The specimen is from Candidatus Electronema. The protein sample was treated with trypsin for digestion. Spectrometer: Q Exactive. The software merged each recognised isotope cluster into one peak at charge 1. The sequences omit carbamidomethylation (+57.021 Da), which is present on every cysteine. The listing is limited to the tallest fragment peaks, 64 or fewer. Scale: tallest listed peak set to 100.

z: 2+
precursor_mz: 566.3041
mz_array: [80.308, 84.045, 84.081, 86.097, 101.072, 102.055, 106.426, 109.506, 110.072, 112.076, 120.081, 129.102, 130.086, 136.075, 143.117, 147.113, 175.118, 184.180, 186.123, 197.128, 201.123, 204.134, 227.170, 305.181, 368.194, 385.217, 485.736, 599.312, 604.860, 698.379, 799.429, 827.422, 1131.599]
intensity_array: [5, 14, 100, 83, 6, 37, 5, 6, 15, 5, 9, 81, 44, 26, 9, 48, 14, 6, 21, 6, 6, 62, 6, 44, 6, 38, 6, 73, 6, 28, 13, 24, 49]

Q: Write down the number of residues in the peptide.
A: Peptide length = 10 residues.

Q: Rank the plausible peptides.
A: RIDVDVETGK (confident, 99%)

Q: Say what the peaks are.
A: {"imm. E-H2O": 84.045, "imm. K-NH3": 84.081, "imm. L/I": 86.097, "imm. E": 102.055, "y1-H2O": 129.102, "y1-NH3": 130.086, "y1": 147.113, "y2-H2O": 186.123, "y2": 204.134, "y3": 305.181, "b3-NH3": 368.194, "b3": 385.217, "b5": 599.312, "b6": 698.379, "a7": 799.429, "b7": 827.422, "precursor": 1131.599}

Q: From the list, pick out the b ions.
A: b3, b5, b6 and b7.